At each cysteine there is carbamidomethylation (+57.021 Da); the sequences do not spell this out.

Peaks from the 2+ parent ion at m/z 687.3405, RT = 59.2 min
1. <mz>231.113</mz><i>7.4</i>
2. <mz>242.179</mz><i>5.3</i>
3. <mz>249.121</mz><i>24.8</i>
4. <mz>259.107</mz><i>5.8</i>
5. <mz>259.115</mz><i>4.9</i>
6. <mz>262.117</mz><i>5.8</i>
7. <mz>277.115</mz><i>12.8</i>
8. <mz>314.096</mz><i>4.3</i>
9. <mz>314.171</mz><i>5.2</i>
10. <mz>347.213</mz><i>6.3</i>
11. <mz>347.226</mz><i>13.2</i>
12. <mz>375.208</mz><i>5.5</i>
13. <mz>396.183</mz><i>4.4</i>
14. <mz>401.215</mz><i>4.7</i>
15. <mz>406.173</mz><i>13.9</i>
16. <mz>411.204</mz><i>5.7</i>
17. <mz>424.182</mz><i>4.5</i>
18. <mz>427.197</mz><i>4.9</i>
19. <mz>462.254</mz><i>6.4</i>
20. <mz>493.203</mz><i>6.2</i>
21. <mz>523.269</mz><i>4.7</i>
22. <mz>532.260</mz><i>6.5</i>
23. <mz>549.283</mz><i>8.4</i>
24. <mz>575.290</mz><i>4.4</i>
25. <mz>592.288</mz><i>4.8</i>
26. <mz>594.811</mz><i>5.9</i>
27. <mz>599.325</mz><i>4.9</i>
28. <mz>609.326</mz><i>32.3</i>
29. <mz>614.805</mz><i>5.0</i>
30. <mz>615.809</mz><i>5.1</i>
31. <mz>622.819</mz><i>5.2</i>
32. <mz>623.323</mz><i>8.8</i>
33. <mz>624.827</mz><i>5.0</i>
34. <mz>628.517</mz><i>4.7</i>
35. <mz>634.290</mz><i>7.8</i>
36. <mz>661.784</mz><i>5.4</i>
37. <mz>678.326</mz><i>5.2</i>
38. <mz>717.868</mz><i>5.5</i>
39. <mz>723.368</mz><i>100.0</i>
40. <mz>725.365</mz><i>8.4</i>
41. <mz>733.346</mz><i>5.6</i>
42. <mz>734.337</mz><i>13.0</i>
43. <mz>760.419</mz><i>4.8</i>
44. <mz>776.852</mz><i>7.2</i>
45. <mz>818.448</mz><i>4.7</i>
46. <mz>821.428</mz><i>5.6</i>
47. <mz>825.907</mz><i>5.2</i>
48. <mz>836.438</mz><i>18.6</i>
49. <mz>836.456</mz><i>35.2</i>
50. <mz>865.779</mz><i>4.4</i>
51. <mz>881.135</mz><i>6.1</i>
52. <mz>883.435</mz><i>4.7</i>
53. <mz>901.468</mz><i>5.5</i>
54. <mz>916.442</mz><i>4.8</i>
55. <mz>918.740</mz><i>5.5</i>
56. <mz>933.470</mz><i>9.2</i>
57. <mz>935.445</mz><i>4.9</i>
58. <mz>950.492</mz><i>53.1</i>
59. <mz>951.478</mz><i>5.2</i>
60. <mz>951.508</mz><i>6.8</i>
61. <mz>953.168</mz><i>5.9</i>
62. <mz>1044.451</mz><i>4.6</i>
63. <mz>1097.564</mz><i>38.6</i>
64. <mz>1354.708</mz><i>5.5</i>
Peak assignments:
| m/z | ion |
|---|---|
| 347.226 | y3+ +SLK |
| 462.254 | y4+ +D |
| 609.326 | y5+ +F |
| 723.368 | y6+ +N |
| 836.456 | y7+ +L |
| 950.492 | y8+ +N |
| 1097.564 | y9+ +F |
| 549.283 | y9++ |
| 622.819 | y10++ +F |
| 277.115 | b2+ +EF |
| 424.182 | b3+ +F |
| 592.288 | y5-NH3+ |
| 818.448 | y7-H2O+ |
| 933.470 | y8-NH3+ |
| 259.107 | b2-H2O+ |
| 406.173 | b3-H2O+ |
| 634.290 | b5-NH3+ |
| 249.121 | a2+ |
| 678.326 | parent-H2O++ |
| 262.117 | int(FN) |
Ranked matches:
  EFFNLNFDSLK - almost certain
Mods: none | Elemental formula: C65H92N14O19 | Calculated mass: 1372.6663 Da | Share of listed intensity explained: 60% | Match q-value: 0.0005 | Protein match: UDP-N-acetyl-D-mannosamine dehydrogenase (NEF87_004315, A0ABY6HWZ4) | Protein positions: 404-414 | Species: Candidatus Lokiarchaeum | Observed mass: 1372.666 Da

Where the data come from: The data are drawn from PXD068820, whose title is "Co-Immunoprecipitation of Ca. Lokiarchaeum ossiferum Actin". Species sampled: Candidatus Lokiarchaeum ossiferum. Sample conditions: material: formaldehyde-crosslinked cell lysate; treatment: IgG beads (control); extract: immunoprecipitation, on-bead digest. Protein digestion was performed with trypsin. Spectrometer: timsTOF HT.